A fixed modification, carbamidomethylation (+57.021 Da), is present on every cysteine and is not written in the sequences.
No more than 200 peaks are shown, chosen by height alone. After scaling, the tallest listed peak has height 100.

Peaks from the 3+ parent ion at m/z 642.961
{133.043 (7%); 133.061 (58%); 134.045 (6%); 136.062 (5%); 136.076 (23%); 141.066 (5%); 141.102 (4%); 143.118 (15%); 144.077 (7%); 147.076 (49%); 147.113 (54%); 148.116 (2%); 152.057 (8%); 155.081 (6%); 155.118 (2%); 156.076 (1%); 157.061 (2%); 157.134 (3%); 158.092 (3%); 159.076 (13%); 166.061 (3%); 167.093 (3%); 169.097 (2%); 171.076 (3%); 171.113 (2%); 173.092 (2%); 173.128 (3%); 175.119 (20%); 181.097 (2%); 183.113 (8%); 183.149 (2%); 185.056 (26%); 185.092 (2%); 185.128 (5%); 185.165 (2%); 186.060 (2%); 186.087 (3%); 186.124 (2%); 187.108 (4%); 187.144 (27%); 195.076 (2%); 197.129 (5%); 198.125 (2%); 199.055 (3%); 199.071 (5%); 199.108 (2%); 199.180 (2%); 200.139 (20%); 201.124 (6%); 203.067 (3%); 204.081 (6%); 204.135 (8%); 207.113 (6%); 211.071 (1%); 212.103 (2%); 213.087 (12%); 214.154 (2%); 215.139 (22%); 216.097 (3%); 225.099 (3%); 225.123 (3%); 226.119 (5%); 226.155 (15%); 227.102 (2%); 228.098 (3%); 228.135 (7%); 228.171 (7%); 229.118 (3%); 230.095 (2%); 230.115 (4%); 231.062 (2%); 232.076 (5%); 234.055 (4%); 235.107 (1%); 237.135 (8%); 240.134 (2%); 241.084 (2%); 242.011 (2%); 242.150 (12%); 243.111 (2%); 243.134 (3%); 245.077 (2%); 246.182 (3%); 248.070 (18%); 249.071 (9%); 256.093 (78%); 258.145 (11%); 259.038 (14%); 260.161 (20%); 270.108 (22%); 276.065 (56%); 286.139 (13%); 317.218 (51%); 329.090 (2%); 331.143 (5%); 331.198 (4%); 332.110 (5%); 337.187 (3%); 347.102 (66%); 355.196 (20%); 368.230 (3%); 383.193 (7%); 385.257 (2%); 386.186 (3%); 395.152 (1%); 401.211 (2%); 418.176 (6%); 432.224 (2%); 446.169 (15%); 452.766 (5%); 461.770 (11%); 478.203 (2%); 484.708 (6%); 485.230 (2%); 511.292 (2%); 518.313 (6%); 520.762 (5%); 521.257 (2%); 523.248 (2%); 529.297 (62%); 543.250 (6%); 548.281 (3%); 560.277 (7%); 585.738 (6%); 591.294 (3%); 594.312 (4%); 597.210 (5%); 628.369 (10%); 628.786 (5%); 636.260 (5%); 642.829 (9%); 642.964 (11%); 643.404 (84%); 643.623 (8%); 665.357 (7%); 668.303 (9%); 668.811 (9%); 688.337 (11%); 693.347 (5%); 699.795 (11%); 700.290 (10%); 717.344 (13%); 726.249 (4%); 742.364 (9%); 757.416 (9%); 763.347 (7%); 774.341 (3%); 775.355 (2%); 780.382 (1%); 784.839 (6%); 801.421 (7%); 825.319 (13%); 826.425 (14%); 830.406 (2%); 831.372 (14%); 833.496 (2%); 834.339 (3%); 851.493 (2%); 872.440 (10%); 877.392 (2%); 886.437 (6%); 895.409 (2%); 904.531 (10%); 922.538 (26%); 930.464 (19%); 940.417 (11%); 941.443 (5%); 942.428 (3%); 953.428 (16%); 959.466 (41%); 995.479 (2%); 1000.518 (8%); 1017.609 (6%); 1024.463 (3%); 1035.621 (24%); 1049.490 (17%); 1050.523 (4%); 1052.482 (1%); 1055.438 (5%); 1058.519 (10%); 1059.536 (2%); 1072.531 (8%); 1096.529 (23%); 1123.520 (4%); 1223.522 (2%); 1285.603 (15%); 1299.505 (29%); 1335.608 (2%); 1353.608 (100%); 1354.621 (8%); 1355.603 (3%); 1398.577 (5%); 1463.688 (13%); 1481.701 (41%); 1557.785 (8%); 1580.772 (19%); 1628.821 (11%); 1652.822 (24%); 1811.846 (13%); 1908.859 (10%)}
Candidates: {"DCAVKPCHSDEVPDGIK": "near certain, 99%"}
PTMs: only the fixed ones
Molecular formula: C79H127N23O29S2
Intensity explained: 45%
Protein: ERO1-like protein alpha (Ero1a, Q8R180)
Location: 98-114
Species: Mus musculus
Neutral mass: 1925.861 Da
Explained peaks: y1+ 147.11, y3+ 317.22, y5+ 529.30, y6+ 628.37, y7+ 757.42, y8+ 872.44, y9+ 959.47, y10+ 1096.53, y11++ 628.79, y12+ 1353.61, y13+ 1481.70, y14+ 1580.77, y16+ 1811.85, b2+ 276.07, b3+ 347.10, b4+ 446.17, b8++ 484.71, b9+ 1055.44, b10++ 585.74, b11+ 1299.51, b12+ 1398.58, b12++ 699.80, b15++ 834.34, y5-H2O+ 511.29, y9-H2O+ 941.44, y9-NH3+ 942.43, y12-H2O+ 1335.61, y12-H2O++ 668.30, y13-H2O+ 1463.69, b3-H2O+ 329.09, a2+ 248.07, a4+ 418.18, prec+++ 642.96, internal-AV-CO 143.12, internal-AV 171.11, internal-SD-H2O 185.06, internal-PD-CO 185.09, internal-VP 197.13, internal-EV-CO 201.12, internal-SD 203.07, internal-CA-CO 204.08, internal-PD 213.09, internal-HS 225.10, internal-KP 226.16, internal-VK 228.17, internal-EV 229.12, internal-CA 232.08, internal-DE 245.08, internal-PDG 270.11, internal-DGI 286.14, internal-CAV 331.14, internal-SDE 332.11, internal-PDGI 383.19, internal-KPC 386.19, internal-PCH 395.15, internal-KPCH 523.25, internal-PCHSD 597.21, internal-PCHSDE 726.25, C(cam) immonium 133.04, y1+ 13C 148.12, y12-H2O++ 13C 668.81, b12++ 13C 700.29, y12+ 13C 1354.62

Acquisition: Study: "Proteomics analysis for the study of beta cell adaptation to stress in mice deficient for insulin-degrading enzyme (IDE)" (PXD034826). Sample: Mus musculus. Sample conditions: strain: NOD; material: pancreatic islets. The protease used was trypsin. The mass spectrometer was timsTOF. The peak lists were processed by MaxQuant, which moves fragments of known charge to their 1+ m/z.